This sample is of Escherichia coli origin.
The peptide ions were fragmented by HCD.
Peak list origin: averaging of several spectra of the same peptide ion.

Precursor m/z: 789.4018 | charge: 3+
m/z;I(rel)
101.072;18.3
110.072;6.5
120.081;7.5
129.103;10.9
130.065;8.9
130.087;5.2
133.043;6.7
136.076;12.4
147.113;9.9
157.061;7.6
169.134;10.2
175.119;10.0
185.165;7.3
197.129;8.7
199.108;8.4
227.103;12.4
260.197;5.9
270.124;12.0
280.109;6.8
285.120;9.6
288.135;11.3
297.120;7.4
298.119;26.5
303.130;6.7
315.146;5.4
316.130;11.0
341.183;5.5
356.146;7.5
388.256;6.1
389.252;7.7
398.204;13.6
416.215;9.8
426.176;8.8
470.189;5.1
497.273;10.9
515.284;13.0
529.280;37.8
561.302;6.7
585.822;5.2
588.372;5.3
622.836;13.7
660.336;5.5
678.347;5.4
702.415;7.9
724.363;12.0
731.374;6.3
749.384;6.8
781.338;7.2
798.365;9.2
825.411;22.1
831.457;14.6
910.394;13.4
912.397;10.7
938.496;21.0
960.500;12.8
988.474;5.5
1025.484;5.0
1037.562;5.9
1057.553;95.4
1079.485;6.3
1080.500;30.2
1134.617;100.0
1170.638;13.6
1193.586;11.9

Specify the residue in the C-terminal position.
K = lysine.

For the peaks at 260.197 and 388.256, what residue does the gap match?
Subtraction gives 128.059, which matches the residue mass of glutamine (Q) (128.059).

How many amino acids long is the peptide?
Its length is 22 residues.

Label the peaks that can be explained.
101.07 (imm Q), 129.10 (y1-H2O), 130.09 (y1-NH3), 133.04 (imm C(cam)), 136.08 (imm Y), 147.11 (y1), 260.20 (y2), 285.12 (b4-H2O), 303.13 (b4), 356.15 (PEE internal), 388.26 (y3), 398.20 (b5-H2O), 416.22 (b5), 470.19 (PEEN internal), 497.27 (b6-H2O), 515.28 (b6), 529.28 (y9²⁺), 585.82 (y10²⁺), 588.37 (y5), 660.34 (b7-H2O), 678.35 (b7), 702.42 (y6), 731.37 (b8-H2O), 749.38 (b8), 831.46 (y7), 960.50 (y8), 1057.55 (y9), 1079.49 (b11-H2O), 1170.64 (y10)

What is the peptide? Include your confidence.
1) SGGTLVYATC(cam)SVLPEENSLQIK, 0.99